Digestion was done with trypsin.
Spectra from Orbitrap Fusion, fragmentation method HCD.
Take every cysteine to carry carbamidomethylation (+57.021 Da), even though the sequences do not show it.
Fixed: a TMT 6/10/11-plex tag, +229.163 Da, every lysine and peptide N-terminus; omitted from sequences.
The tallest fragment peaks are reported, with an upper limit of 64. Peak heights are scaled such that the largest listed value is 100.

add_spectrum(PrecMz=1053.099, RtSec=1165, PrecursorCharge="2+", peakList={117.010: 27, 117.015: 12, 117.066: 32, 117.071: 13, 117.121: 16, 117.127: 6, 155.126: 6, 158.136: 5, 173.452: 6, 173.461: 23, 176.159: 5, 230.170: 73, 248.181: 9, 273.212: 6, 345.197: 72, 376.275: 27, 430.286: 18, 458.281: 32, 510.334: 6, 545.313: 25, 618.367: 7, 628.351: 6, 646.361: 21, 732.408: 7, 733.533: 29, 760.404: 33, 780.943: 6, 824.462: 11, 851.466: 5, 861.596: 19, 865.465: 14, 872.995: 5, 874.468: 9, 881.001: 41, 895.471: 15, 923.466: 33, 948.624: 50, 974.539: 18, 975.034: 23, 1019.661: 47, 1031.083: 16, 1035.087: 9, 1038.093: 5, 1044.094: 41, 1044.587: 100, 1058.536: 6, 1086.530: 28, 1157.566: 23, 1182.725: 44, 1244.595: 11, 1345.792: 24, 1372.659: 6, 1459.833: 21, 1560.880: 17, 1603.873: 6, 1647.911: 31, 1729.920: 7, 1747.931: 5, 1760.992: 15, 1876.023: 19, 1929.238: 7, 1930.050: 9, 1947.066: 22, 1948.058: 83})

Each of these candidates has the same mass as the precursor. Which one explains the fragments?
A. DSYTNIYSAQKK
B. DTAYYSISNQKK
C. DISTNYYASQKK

The answer is C. Count the b and y ions that match: 14 for A, 10 for B and 26 for C.

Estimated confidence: secure, 99%
What each peak is: 376.275 = y1; 733.533 = y2; 861.596 = y3; 948.624 = y4; 1019.661 = y5; 1182.725 = y6; 1345.792 = y7; 1459.833 = y8; 1560.880 = y9; 780.943 = y9^2+; 1647.911 = y10; 824.462 = y10^2+; 1760.992 = y11; 881.001 = y11^2+; 345.197 = b1; 458.281 = b2; 545.313 = b3; 646.361 = b4; 760.404 = b5; 923.466 = b6; 1086.530 = b7; 1157.566 = b8; 1244.595 = b9; 1372.659 = b10; 1729.920 = b11; 865.465 = b11^2+; 628.351 = b4-H2O; 430.286 = a2; 618.367 = a4; 732.408 = a5; 895.471 = a6; 1058.536 = a7; 1044.094 = p-H2O^2+; 1044.587 = p-NH3^2+; 230.170 = whole tag